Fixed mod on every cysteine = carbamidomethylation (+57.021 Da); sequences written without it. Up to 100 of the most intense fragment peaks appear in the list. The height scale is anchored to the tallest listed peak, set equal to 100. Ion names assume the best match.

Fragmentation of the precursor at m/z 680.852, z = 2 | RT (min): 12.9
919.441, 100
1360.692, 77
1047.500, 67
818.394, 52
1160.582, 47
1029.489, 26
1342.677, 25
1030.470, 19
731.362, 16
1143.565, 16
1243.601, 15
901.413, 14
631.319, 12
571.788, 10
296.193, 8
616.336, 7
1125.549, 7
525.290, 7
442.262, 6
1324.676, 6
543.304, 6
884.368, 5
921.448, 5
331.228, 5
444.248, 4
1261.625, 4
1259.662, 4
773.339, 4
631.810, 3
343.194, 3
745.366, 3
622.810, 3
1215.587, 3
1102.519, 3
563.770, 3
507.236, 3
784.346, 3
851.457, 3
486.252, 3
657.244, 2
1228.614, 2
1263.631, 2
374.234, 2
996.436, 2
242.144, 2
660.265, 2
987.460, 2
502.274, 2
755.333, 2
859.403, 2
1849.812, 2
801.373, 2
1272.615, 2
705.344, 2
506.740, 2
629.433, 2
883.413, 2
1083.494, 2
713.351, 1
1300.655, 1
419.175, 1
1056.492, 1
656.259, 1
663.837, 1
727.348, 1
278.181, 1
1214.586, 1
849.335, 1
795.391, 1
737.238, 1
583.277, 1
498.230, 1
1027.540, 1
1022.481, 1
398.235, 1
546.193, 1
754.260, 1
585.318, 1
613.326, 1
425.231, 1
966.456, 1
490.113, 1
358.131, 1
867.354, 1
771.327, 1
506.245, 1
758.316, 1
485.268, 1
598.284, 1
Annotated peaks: 374.234 y3, 616.336 y5, 731.362 y6, 818.394 y7, 919.441 y8, 1047.500 y9, 1160.582 y10, 1261.625 y11, 631.319 y11++, 442.262 b4, 543.304 b5, 745.366 b7, 859.403 b8, 987.460 b9, 1214.586 b11, 485.268 y4-NH3, 713.351 y6-H2O, 801.373 y7-NH3, 1029.489 y9-H2O, 1030.470 y9-NH3, 1143.565 y10-NH3, 571.788 y10-H2O++, 622.810 y11-NH3++, 296.193 b3-H2O, 425.231 b4-NH3, 727.348 b7-H2O, 1083.494 b10-H2O, 1360.692 prec, 343.194 int. TLQ, 358.131 int. DNQ
Likeliest peptide: VTLQTSDNQNIK
Estimated probability: 99%
PTMs: none
Chemical formula: C56H97N17O22
Calculated mass: 1359.6994 Da
Share of listed intensity explained: 73%
Bond coverage: 10 of 11
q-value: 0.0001
Taxon: Periconia digitata

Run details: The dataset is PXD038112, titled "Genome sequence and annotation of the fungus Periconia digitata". This one is from Periconia digitata. Proteomic data were generated to support genome annotation of the fungus Periconia digitata, grown in several liquid media. Mycelium proteins were extracted sequentially with different buffers and analysed by LC-MS/MS. Sample conditions: strain: Y3 (CNCM I-4278); material: mycelium. The protease here was trypsin. The instrument was timsTOF Pro.